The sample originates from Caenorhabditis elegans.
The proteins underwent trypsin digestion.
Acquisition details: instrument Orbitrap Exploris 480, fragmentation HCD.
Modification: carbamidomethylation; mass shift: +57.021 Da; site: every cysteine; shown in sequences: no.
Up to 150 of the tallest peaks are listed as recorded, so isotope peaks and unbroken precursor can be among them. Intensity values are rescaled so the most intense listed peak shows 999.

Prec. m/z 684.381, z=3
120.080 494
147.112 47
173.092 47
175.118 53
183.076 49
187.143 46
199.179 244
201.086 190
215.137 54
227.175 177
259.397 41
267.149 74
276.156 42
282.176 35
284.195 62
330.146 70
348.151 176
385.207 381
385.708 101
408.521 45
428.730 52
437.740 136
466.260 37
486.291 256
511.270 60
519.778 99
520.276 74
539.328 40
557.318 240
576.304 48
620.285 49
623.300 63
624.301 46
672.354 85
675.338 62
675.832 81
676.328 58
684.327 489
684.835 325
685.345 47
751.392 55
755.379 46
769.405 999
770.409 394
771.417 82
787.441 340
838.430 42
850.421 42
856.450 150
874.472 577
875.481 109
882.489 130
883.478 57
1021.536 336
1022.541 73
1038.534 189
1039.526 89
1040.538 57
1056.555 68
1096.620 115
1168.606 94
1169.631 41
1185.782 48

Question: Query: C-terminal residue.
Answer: It is lysine (K).

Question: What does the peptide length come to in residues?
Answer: It contains 19 residues.

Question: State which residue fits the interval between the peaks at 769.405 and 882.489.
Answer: gap=113.084; residue=leucine or isoleucine (L/I); residue mass=113.084

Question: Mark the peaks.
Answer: 147.112 y1, 276.156 y2, 486.291 y4, 672.354 y6, 769.405 y7, 385.207 y7++, 882.489 y8, 1096.620 y10, 227.175 b2, 284.195 b3, 1056.555 b10, 1169.631 b11, 751.392 y7-H2O, 838.430 b8-H2O, 1038.534 b10-H2O, 199.179 a2, 187.143 internal TL-CO, 215.137 internal TL, 623.300 internal PDAPIE, 385.708 y7++ isotope, 624.301 internal PDAPIE isotope, 770.409 y7 isotope, 771.417 y7 2nd isotope

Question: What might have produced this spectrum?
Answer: LLGIDENTVTLLPDAPIEK (99%)

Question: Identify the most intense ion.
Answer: The annotation at m/z 769.405 is y7, which stands for the last 7 residues (PDAPIEK), charge 1+.